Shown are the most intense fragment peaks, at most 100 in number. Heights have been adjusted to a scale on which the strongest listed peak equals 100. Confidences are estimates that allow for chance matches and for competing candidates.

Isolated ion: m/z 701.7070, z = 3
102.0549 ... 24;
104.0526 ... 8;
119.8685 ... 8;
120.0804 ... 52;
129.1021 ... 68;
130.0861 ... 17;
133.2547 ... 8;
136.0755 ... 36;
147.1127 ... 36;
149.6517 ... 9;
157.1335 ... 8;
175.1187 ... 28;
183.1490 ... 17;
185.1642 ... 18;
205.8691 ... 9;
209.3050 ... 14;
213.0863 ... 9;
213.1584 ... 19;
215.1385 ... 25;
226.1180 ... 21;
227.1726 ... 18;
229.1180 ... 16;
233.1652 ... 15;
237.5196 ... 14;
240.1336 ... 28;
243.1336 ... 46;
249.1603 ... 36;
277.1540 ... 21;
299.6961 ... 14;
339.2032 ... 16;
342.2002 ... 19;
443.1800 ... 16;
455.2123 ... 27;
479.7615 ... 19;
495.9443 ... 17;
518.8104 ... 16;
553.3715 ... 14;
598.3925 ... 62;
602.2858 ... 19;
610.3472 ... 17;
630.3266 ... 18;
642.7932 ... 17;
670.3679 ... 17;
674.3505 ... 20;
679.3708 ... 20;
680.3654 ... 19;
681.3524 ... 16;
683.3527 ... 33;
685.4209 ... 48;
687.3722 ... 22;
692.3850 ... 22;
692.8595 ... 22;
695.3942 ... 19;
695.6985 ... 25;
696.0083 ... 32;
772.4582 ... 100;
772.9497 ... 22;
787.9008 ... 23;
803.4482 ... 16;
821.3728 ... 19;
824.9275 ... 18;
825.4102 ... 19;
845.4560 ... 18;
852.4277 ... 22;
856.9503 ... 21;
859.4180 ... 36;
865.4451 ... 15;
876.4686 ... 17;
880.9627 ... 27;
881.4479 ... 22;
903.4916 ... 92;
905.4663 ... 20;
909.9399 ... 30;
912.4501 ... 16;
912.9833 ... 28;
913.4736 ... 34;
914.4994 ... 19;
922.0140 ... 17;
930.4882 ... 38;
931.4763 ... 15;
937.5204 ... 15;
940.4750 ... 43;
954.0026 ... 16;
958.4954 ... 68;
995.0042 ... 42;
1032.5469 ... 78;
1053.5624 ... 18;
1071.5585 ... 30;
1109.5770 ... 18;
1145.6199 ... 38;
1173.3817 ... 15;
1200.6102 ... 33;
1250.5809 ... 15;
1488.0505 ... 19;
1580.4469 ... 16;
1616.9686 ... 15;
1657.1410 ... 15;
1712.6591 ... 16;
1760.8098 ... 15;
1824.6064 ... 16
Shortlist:
- EKPDLEFVLEMSSPQLIK | 90%
Monoisotopic mass: 2102.0969 Da | Precursor neutral mass: 2102.099 Da | Order not fixed by the main ion series: E1-F7, P14-I17
Assigned peaks:
- 772.4582: y7
- 903.4916: y8
- 1032.5469: y9
- 129.1021: y1-H2O
- 958.4954: b8
- 598.3925: y5
- 120.0804: imm(F)
- 685.4209: y6
- 940.4750: b8-H2O
- 1145.6199: y10
- 930.4882: a8
- 147.1127: y1
- 859.4180: b7
- 1200.6102: b10
- 1071.5585: b9
- 240.1336: b2-H2O
- 455.2123: internal PDLE
- 695.6985: parent-H2O+++
- 102.0549: a1
- 687.3722: y12-H2O++
- 342.2002: internal VLE
- 1053.5624: b9-H2O
- 130.0861: y1-NH3
- 339.2032: internal PQL
- 299.6961: y5++
- 104.0526: imm(M)

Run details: Experimental condition: run type: standard. Peptides were fragmented with HCD. The peptides are synthetic standards.